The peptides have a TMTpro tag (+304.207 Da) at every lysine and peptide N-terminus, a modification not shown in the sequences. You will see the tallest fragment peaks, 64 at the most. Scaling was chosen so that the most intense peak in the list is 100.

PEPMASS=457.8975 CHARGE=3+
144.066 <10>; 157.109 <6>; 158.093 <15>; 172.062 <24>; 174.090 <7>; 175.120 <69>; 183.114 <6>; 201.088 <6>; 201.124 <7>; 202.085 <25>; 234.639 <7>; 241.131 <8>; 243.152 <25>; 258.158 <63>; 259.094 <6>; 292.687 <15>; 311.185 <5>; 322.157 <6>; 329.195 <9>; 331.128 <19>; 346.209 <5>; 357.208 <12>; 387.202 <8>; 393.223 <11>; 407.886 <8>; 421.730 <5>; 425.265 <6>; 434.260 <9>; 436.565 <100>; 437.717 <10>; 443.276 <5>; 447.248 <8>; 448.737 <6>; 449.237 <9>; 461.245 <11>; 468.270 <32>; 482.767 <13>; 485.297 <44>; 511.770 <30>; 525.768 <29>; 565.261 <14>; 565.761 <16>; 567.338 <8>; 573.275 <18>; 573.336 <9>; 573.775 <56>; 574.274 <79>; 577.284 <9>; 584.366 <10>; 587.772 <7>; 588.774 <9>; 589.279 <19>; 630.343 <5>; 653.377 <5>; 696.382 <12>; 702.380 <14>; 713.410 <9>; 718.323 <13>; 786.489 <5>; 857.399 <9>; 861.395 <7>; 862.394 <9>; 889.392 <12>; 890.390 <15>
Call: EREMAEM(+15.99)R
Confidence in the match: fairly high
Mods: oxidation on M7; Monoisotopic mass: 1370.6607 Da; Mass error: +7.3 ppm; Explained intensity: 35%; Cleavages seen: 4 of 7; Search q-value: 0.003; Order not shown by the fragments: R2-A5
Fragment ions: {"157.11": "y1-H2O", "158.09": "y1-NH3", "175.12": "y1", "258.16": "y2-CH4SO", "322.16": "y2", "387.20": "y3-CH4SO", "434.26": "b1", "436.57": "precursor-CH4SO+++", "461.25": "b5++", "525.77": "b6++", "573.34": "b2-NH3", "589.28": "y5-CH4SO", "702.38": "b3-NH3", "718.32": "y6-CH4SO"}

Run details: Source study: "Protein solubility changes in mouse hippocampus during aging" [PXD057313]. The sample analysed here came from Mus musculus. Sample details: run type: fraction series; material: hippocampus; fraction: 14. For digestion, trypsin was used. Mass spectrometer: Orbitrap Exploris 480. Fragmentation method: HCD.